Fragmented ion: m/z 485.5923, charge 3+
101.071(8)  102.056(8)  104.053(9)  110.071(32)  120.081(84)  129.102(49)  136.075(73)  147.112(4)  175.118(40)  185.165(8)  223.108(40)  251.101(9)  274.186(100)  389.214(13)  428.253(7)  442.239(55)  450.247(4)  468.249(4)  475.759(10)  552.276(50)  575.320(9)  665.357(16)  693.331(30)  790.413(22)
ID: KGLEFSQIYDVR, probability 99%
Formula: C66H103N17O20
Precursor error: -1.0 ppm
Cleavages seen: 7 of 11
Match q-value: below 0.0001
Species: Pseudomonas putida
Observed mass: 1453.755 Da
Order not fixed by the main ion series: K1-E4, S6-Q7
Labelled peaks: 101.071 -> Q immonium | 102.056 -> E immonium | 120.081 -> F immonium | 136.075 -> Y immonium | 175.118 -> y1 | 274.186 -> y2 | 389.214 -> y3 | 428.253 -> b4 | 552.276 -> y4 | 575.320 -> b5 | 665.357 -> y5 | 790.413 -> b7

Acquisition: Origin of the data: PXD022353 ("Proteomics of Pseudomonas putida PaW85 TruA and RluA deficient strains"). The biological material was derived from Pseudomonas putida KT2440. Sample details: strain: PaW85 (KT2440 isogenic); material: whole cells; genotype: wild type; medium: M9 glucose + casamino acids; time: mid-log phase. The sample was digested using trypsin. Tandem mass spectra were obtained on LTQ Orbitrap XL.